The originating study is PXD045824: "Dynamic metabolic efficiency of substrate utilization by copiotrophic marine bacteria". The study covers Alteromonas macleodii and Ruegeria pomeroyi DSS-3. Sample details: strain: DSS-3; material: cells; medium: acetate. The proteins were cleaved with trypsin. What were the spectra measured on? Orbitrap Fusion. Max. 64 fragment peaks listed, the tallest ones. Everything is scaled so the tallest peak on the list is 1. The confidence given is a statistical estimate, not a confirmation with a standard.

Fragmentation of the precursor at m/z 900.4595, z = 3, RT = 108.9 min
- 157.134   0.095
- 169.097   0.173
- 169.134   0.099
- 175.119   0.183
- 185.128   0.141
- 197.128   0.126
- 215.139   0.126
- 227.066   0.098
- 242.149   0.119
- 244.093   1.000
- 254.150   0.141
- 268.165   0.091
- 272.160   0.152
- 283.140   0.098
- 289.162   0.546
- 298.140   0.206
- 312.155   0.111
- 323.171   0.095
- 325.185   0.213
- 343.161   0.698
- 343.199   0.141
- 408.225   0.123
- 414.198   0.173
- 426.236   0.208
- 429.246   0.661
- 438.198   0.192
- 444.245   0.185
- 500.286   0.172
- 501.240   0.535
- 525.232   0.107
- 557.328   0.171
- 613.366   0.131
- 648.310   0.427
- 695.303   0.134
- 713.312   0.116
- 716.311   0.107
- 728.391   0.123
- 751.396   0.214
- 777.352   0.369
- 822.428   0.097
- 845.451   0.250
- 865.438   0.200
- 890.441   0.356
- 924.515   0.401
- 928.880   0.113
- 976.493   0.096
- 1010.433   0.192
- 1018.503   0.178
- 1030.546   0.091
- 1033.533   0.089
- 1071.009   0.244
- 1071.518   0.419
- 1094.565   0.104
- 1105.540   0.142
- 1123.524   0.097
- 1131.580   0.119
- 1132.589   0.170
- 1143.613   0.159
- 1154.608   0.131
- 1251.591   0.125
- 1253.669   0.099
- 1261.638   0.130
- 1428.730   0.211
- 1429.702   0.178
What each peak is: 429.246 y4; 500.286 y5 +A; 613.366 y6 +L; 728.391 y7 +D; 924.515 y9 +PV; 1154.608 y11 +ET; 1253.669 y12 +V; 1143.613 y22 2+; 244.093 b2 +DQ; 343.161 b3 +V; 414.198 b4 +A; 822.428 b8; 227.066 b2-NH3; 1429.702 b14-NH3; 268.165 internal-VAP; 283.140 internal-NPA; 312.155 internal-PVD; 426.236 internal-PTIN
ID: DQVAPPTINLDNPAVETPVDLAPNAK [90%]
PTMs: none
Elemental formula: C118H191N31O41
Matched intensity: 35%
Backbone bonds with an ion: 11 of 25
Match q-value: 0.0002
Source protein: 3-oxoacyl-[acyl-carrier-protein] synthase 2 (fabF, Q5LR60)
Location: 368-393
Taxon: Ruegeria pomeroyi
Precursor neutral mass: 2698.357 Da
Stretches of unproven order: D1-Q2, P5-I8, N9-A14, E16-T17, P18-V19, P23-K26
Probably co-isolated: AISALTPPQDSSTPAELQLEFPDNR, 3+, precursor 899.78. Ions: 175.119 y1; 185.128 b2; 272.160 b3; 289.162 y2; 343.199 b4; 501.240 y4; 557.328 b6; 648.310 y5; 777.352 y6; 890.441 y7; 1131.580 y9